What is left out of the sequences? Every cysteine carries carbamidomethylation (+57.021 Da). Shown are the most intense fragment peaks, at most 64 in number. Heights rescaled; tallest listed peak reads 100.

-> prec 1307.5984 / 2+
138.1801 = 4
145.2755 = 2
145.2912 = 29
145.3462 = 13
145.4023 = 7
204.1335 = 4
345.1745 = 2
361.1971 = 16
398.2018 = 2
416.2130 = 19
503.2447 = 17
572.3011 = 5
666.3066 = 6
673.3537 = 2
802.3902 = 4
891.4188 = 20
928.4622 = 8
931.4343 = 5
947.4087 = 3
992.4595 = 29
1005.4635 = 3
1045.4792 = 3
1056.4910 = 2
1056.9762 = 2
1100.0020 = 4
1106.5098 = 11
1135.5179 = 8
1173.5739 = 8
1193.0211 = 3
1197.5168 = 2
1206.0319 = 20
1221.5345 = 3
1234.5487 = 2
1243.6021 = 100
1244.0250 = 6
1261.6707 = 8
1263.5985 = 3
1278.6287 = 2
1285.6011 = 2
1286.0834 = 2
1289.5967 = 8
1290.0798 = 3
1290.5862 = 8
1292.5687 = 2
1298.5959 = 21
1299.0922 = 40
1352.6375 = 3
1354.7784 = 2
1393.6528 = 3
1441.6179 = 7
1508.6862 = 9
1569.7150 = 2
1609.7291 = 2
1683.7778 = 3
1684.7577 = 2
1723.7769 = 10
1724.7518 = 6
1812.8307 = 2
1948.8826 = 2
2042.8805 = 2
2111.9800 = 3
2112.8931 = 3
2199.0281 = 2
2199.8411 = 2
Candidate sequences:
- KTDNITEENKGYDTNPQYSPDGK - 99%
PTMs: none | Chemical formula: C110H168N30O44 | Theoretical neutral mass: 2613.1831 Da | Mass error: -0.3 ppm | Intensity explained: 48% | Backbone bonds with an ion: 17 of 22 | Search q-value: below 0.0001 | Precursor neutral mass: 2613.182 Da | Residues whose order the peaks leave open: K1-T2, N4-I5, G11-Y12, P16-Q17, P20-D21
Fragment matches:
138.1801 = 4 ?
145.2755 = 2 ?
145.2912 = 29 ?
145.3462 = 13 ?
145.4023 = 7 ?
204.1335 = 4 y2
345.1745 = 2 b3
361.1971 = 16 ?
398.2018 = 2 y4-H2O
416.2130 = 19 y4
503.2447 = 17 y5
572.3011 = 5 b5
666.3066 = 6 y6
673.3537 = 2 b6
802.3902 = 4 b7
891.4188 = 20 y8
928.4622 = 8 ?
931.4343 = 5 b8
947.4087 = 3 ?
992.4595 = 29 ?
1005.4635 = 3 y9
1045.4792 = 3 b9
1056.4910 = 2 b18++
1056.9762 = 2 ?
1100.0020 = 4 b19++
1106.5098 = 11 y10
1135.5179 = 8 y20++
1173.5739 = 8 b10
1193.0211 = 3 y21++
1197.5168 = 2 b21-NH3++
1206.0319 = 20 b21++
1221.5345 = 3 y11
1234.5487 = 2 b22++
1243.6021 = 100 ?
1244.0250 = 6 ?
1261.6707 = 8 ?
1263.5985 = 3 ?
1278.6287 = 2 ?
1285.6011 = 2 ?
1286.0834 = 2 ?
1289.5967 = 8 ?
1290.0798 = 3 ?
1290.5862 = 8 ?
1292.5687 = 2 ?
1298.5959 = 21 prec-H2O++
1299.0922 = 40 prec-NH3++
1352.6375 = 3 ?
1354.7784 = 2 ?
1393.6528 = 3 b12
1441.6179 = 7 y13
1508.6862 = 9 b13
1569.7150 = 2 y14
1609.7291 = 2 b14
1683.7778 = 3 y15
1684.7577 = 2 ?
1723.7769 = 10 b15
1724.7518 = 6 ?
1812.8307 = 2 ?
1948.8826 = 2 b17
2042.8805 = 2 y18
2111.9800 = 3 ?
2112.8931 = 3 ?
2199.0281 = 2 ?
2199.8411 = 2 ?

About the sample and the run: Protease used: trypsin. Instrument: Orbitrap Exploris 480 (fragmentation by HCD).